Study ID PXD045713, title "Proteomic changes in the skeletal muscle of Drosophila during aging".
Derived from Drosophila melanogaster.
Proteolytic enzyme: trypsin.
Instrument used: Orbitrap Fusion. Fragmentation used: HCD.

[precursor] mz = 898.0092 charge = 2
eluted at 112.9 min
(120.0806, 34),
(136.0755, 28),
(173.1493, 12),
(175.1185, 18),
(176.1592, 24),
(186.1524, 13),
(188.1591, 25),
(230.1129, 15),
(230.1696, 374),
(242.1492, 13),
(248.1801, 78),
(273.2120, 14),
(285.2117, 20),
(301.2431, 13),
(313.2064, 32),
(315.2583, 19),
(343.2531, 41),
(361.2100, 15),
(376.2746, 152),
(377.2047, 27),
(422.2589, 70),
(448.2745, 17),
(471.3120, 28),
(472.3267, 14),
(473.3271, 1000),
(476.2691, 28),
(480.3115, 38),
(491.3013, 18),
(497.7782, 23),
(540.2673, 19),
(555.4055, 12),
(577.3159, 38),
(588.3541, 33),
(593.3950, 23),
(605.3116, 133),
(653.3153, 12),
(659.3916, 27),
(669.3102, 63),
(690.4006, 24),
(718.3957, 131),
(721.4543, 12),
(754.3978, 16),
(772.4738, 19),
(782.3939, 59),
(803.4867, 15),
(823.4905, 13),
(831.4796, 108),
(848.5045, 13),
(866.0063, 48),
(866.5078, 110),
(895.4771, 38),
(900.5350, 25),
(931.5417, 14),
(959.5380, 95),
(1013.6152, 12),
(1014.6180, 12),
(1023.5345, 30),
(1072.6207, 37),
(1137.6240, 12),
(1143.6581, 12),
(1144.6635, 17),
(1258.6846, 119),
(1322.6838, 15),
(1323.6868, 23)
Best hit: [TMT6plex]-M[Oxidation]YELIQIADPK[TMT6plex] [confident, 99%]
Error: +2.0 ppm | Share of listed intensity explained: 76% | Cleavages seen: 10 of 10 | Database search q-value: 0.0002 | From protein: GM14349p (anon-WO0153538.36, Q9VAC1) | Residues: 447-457 | Organism: Drosophila melanogaster | Neutral mass: 1794.004 Da
Identified fragments:
y1 376.27
y2 473.33
y3 588.35
y4 659.39
y5 772.47
y6 900.54
y7 1013.62
b1 377.20
b2 540.27
b3 669.31
b4 782.39
b5 895.48
b6 1023.53
b9 1322.68
b2-CH4SO 476.27
b3-CH4SO 605.31
b4-CH4SO 718.40
b5-CH4SO 831.48
b6-CH4SO 959.54
b7-CH4SO 1072.62
b8-CH4SO 1143.66
b9-CH4SO 1258.68
a4 754.40
precursor-CH4SO²⁺ 866.01
internal IQ 242.15
immonium Y 136.08
cleaved tag 230.17
y7 iso1 1014.62
b8-CH4SO iso1 1144.66
b9 iso1 1323.69